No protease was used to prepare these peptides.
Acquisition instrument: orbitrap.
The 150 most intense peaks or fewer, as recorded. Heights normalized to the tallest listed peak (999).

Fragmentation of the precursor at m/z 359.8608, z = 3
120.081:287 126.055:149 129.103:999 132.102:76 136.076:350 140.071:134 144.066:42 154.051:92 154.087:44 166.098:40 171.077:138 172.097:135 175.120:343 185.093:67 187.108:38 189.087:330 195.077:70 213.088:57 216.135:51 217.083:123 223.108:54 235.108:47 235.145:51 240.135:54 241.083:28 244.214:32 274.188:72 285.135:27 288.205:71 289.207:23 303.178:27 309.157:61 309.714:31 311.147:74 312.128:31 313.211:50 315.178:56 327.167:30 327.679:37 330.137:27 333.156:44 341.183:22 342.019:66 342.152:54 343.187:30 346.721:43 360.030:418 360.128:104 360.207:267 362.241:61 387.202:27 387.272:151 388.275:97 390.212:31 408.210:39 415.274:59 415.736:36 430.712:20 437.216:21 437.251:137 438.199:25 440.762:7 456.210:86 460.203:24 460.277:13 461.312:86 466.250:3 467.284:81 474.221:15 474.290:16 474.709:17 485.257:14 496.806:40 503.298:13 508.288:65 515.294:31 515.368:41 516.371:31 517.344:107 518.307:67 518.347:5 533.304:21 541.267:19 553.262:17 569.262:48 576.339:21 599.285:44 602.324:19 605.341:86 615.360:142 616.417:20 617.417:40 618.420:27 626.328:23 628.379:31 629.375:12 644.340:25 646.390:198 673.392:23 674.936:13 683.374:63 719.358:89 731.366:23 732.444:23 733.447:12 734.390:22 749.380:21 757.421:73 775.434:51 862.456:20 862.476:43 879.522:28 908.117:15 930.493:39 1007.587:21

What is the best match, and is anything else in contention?
QSKEPAYVR (0.99)

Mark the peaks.
m/z 175.12: y1
m/z 274.19: y2
m/z 437.25: y3
m/z 508.29: y4
m/z 605.34: y5
m/z 303.18: y5++
m/z 734.39: y6
m/z 862.48: y7
m/z 466.25: y8-H2O++
m/z 327.17: b3-NH3
m/z 456.21: b4-NH3
m/z 553.26: b5-NH3
m/z 136.08: immonium Y